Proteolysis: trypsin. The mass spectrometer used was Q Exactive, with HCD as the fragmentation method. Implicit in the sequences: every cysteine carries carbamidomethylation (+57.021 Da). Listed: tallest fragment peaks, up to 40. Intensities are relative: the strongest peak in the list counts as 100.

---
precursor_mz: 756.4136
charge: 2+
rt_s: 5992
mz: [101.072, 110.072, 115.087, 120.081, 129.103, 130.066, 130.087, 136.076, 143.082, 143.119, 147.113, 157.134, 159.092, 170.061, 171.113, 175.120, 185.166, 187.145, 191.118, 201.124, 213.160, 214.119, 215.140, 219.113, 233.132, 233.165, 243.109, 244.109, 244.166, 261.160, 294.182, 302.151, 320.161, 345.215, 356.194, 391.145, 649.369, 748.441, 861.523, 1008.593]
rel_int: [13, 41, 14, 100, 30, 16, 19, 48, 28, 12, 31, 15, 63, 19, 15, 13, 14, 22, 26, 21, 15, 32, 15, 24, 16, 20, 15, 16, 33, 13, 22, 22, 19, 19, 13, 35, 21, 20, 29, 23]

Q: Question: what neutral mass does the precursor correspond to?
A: Mass (neutral) 1510.813 Da, computed as (m/z − 1.00728) × 2.

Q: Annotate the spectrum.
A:
147.113  y1 +K
294.182  y2 +F
649.369  y5 +NQL
748.441  y6 +V
861.523  y7 +L
1008.593  y8 +F
244.109  b2 +WG
391.145  b3 +M[Oxidation]
129.103  y1-H2O
130.087  y1-NH3
356.194  NQL internal
101.072  immonium Q
120.081  immonium F
159.092  immonium W

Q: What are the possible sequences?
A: WGM[Oxidation]LFLVNQLFK 0.90